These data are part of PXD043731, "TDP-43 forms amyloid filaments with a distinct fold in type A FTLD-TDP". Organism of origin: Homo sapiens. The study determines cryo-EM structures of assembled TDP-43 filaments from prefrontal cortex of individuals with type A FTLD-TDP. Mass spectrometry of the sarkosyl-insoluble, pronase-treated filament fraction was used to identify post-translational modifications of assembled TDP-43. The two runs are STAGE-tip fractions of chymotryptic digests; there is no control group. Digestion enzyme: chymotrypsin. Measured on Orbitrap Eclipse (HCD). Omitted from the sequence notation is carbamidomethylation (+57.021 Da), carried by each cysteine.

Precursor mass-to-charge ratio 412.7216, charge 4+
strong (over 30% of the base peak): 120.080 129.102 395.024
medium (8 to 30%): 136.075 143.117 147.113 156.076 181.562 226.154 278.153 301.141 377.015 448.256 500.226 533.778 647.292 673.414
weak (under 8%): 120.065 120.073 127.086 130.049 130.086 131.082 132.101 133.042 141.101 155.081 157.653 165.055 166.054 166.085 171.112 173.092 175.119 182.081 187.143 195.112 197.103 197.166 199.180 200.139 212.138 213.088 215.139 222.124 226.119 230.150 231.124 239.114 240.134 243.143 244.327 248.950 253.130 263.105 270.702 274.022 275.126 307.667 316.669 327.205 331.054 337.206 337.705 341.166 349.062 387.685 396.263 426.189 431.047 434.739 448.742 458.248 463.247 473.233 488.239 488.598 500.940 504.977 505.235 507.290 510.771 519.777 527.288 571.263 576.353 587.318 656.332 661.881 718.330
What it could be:
#1 FNRNDAKEPKAVMK, 0.99
Elemental formula: C71H118N22O21S | Precursor error: +0.6 ppm | Explained intensity: 35% | Protein match: Arf-GAP with dual PH domain-containing protein 1 (ADAP1, O75689) | Organism: Homo sapiens | Residues the ladder does not order: N2-D5, K7-E8, A11-V12
Fragment annotation:
y1	147.113
y2	278.153
y4	448.256
y5	576.353
y6	673.414
y6(2+)	337.206
y13(3+)	500.940
b5	647.292
b6	718.330
b8(2+)	488.239
y1-18	129.102
y1-17	130.086
Imm-F	120.080